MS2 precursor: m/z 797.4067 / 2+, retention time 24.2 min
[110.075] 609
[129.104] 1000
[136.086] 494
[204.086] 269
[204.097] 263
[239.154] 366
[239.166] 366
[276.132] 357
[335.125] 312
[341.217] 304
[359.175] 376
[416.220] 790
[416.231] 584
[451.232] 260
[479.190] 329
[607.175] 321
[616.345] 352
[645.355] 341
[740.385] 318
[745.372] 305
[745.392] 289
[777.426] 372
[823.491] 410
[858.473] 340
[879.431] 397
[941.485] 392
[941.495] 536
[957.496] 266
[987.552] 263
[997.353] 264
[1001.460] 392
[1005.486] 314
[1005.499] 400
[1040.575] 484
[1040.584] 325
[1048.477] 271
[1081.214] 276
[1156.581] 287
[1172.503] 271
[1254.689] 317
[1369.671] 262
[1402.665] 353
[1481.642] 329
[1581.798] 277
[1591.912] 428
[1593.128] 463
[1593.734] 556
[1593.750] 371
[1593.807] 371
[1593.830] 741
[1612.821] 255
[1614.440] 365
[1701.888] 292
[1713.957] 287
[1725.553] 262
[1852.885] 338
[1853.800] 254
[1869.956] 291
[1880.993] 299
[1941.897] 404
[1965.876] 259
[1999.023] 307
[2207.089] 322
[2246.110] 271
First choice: FQTLVM(ox)LETVPRSG (probable)
Modified residues: oxidation on M6
Measured neutral mass: 1592.799 Da
Order not shown by the fragments: F1-Q2, T3-V5, T9-V10, P11-G14
Peak annotations: y4+ (416.220) | p+ (1593.830) | y10-CH4SO+ (1040.575) | y9+ (1005.499) | b3-H2O+ (359.175) | b2+ (276.132) | y6+ (616.345) | y8+ (858.473) | y7+ (745.392)

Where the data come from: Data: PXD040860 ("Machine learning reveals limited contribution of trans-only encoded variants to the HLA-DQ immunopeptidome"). The sample originates from Homo sapiens. Sample conditions: run type: fraction series; strain: IHW09084; material: HLA-homozygous B lymphoblastoid cells; medium: RPMI with 15% fetal bovine serum and sodium pyruvate; extract: HLA-DQ-bound peptides (SPVL3 antibody affinity eluate); fraction: RP-HPLC fraction 23. The peptides went into the measurement without being digested by a protease. Analysis was carried out on TripleTOF 5600.